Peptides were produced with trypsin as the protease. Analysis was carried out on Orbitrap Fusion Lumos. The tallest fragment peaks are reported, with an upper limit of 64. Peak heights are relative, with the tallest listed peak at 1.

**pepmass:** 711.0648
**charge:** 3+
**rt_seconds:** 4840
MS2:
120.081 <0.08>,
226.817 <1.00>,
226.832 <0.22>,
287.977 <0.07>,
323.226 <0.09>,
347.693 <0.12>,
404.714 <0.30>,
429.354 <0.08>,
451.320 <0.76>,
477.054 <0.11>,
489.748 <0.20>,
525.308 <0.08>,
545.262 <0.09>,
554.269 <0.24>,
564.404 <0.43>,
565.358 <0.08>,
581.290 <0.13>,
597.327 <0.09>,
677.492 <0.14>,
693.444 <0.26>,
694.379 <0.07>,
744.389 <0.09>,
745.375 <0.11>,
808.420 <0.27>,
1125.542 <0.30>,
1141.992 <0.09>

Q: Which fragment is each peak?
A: 451.320 y1; 564.404 y2; 677.492 y3; 581.290 b2; 694.379 b3; 808.420 b4; 1125.542 b7

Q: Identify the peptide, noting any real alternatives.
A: (tmtpro)-M(ox)Q(deam)LNSTEISELIK(tmtpro)
Estimated confidence: confident

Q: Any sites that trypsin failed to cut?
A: There are none.